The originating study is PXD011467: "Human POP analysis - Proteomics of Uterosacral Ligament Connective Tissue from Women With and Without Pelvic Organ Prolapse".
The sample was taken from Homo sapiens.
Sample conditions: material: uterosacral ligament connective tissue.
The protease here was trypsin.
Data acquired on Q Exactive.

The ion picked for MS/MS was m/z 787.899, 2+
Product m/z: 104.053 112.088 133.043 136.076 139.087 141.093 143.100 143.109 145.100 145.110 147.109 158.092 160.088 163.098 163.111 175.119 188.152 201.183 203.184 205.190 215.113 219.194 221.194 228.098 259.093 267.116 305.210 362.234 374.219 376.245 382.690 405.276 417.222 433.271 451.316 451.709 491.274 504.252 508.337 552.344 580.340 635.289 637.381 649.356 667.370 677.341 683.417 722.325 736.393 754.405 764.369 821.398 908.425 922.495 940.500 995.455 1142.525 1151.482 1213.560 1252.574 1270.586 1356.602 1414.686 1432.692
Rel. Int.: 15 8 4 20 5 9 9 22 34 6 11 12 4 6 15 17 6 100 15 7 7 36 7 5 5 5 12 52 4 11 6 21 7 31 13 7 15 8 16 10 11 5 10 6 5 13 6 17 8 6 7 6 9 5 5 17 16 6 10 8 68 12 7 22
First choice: (+304.21)-GAFSSVSMSGGAGR
Probability correct: 99%
Modifications: an iTRAQ 8-plex tag on the N-terminus
Molecular formula: C58[13C]7H107N20[15N]O22S
Theoretical neutral mass: 1573.7825 Da
Explained intensity: 37%
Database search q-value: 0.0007
From protein: Keratin, type II cytoskeletal 4 (KRT4, P19013)
Location: 28-41
Species: Homo sapiens
Fragment assignments:
175.119,y1 +R
417.222,y5
504.252,y6 +S
635.289,y7 +M
722.325,y8 +S
821.398,y9 +V
908.425,y10 +S
995.455,y11 +S
1142.525,y12 +F
1213.560,y13 +A
362.234,b1 +(+304.21)-G
433.271,b2 +A
580.340,b3 +F
667.370,b4 +S
754.405,b5 +S
940.500,b7 +VS
158.092,y1-NH3
215.113,y2-NH3
649.356,b4-H2O
736.393,b5-H2O
922.495,b7-H2O
405.276,a2
552.344,a3
104.053,immonium M
112.088,immonium R-NH3
305.210,intact tag